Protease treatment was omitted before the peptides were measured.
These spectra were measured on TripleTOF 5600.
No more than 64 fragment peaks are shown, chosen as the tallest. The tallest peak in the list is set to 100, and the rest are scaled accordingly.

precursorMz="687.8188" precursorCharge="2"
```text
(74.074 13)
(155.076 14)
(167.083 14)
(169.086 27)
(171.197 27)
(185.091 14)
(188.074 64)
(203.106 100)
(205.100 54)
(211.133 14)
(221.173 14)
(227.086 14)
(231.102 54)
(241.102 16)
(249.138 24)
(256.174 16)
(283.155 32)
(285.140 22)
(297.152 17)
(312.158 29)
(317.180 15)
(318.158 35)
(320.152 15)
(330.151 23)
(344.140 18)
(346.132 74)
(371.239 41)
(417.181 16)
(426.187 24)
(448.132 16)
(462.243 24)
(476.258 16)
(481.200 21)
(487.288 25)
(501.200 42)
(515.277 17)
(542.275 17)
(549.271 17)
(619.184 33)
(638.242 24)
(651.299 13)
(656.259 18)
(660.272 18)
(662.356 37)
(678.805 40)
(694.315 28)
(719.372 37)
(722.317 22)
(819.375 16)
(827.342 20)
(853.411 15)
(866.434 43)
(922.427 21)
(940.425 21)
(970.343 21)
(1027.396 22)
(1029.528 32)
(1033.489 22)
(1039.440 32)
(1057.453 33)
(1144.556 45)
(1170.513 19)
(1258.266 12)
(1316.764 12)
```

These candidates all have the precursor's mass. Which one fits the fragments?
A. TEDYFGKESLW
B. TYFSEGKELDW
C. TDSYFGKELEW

It's A: TEDYFGKESLW. Counting the matched b and y ions gives 8 for A, 2 for B and 2 for C.

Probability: 99%
Assignments:
mz,ion
203.106,a2
231.102,b2
205.100,y1
866.434,y7
678.805,precursor-H2O++
719.372,y6
662.356,y5
1057.453,b9
1039.440,b9-H2O
638.242,b5-H2O
1170.513,b10
656.259,b5